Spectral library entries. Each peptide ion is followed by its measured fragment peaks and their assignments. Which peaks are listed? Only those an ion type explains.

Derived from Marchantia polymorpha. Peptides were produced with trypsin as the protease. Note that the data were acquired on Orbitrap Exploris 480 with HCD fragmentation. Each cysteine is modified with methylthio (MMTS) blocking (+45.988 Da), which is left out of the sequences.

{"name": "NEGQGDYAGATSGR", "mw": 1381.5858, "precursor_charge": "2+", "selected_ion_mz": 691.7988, "masses": [129.066, 136.075, 158.092, 175.119, 186.087, 216.098, 226.082, 227.066, 232.140, 244.092, 283.103, 284.087, 297.118, 301.114, 315.129, 319.172, 403.193, 412.145, 420.219, 429.173, 469.168, 491.256, 532.740, 548.277, 561.748, 619.315, 782.378, 897.405, 936.415, 954.426, 1065.459, 1082.485, 1122.479, 1139.506], "heights": [6, 7, 3, 8, 13, 38, 20, 8, 5, 61, 5, 9, 4, 18, 6, 10, 3, 5, 17, 3, 4, 11, 5, 63, 3, 56, 61, 24, 3, 100, 7, 18, 9, 66], "ion": ["internal-AG", "imm Y", "y1-17", "y1", "internal-GQ", "a2", "b2-18", "b2-17", "y2", "b2", "b3-18", "b3-17", "internal-EGQ-18", "b3", "internal-EGQ", "y3", "y4-17", "b4-17", "y4", "b4", "b5-17", "y5", "y11-18^2+", "y6", "y12-17^2+", "y7", "y8", "y9", "y10-18", "y10", "y11-17", "y11", "y12-17", "y12"]}
ID confidence: very high

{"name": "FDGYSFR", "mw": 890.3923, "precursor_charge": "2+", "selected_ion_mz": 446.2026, "masses": [120.081, 136.075, 158.092, 175.119, 193.097, 221.092, 235.107, 263.102, 290.113, 305.160, 308.124, 320.124, 322.187, 392.192, 409.218, 572.282, 612.279, 629.303, 726.319, 744.330], "heights": [100, 6, 2, 10, 2, 1, 13, 7, 1, 4, 1, 1, 2, 3, 9, 3, 1, 43, 5, 29], "ion": ["imm F", "imm Y", "y1-17", "y1", "internal-GY-28", "internal-GY", "a2", "b2", "internal-GYS-18", "y2-17", "internal-GYS", "b3", "y2", "y3-17", "y3", "y4", "y5-17", "y5", "y6-18", "y6"]}
ID confidence: very high